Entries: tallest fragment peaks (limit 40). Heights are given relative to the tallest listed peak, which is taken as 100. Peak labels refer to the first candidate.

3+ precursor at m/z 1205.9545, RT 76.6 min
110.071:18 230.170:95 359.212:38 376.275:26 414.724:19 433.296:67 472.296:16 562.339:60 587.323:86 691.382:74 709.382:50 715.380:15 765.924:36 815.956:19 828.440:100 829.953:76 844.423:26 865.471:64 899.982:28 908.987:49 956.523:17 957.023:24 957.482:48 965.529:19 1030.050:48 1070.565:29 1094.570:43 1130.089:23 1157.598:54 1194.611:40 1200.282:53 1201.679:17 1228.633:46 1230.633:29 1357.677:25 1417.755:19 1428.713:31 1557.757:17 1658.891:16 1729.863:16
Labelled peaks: 376.275 y(1), 433.296 y(2), 562.339 y(3), 691.382 y(4), 828.440 y(5), 414.724 y(5)++, 957.482 y(6), 1070.565 y(7), 1157.598 y(8), 1228.633 y(9), 1357.677 y(10), 1428.713 y(11), 1557.757 y(12), 359.212 b(1), 472.296 b(2), 587.323 b(3), 715.380 b(4), 844.423 b(5), 1201.679 b(6), 1417.755 b(8), 709.382 b(8)++, 765.924 b(9)++, 1658.891 b(10), 829.953 b(10)++, 865.471 b(11)++, 908.987 b(12)++, 965.529 b(13)++, 1030.050 b(14)++, 1094.570 b(15)++, 1130.089 b(16)++, 1194.611 b(17)++, 899.982 b(12)-H2O++, 956.523 b(13)-H2O++, 957.023 b(13)-NH3++, 1200.282 parent-NH3+++, 110.071 imm. H, 230.170 whole tag
Top hit: (tmt)-Q(deam)IDQEK(tmt)SELQASLEEAEASLEHEEGK(tmt) (very high, 99%)
Monoisotopic mass: 3614.8408 Da | Mass error: +0.2 ppm | Share of listed intensity explained: 96% | Species: Mus musculus | Order not shown by the fragments: S7-E8

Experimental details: The sample under study is from Mus musculus. The sample: strain: C57BL/6J; material: quadriceps muscle; extract: TiO2 phosphopeptide enrichment (acetyl-lysine flow-through); sex: female; mixed groups: young, aged, aged + Corylin, pooled reference. Proteins were subjected to digestion with trypsin. The instrument in this experiment was Orbitrap Fusion Lumos.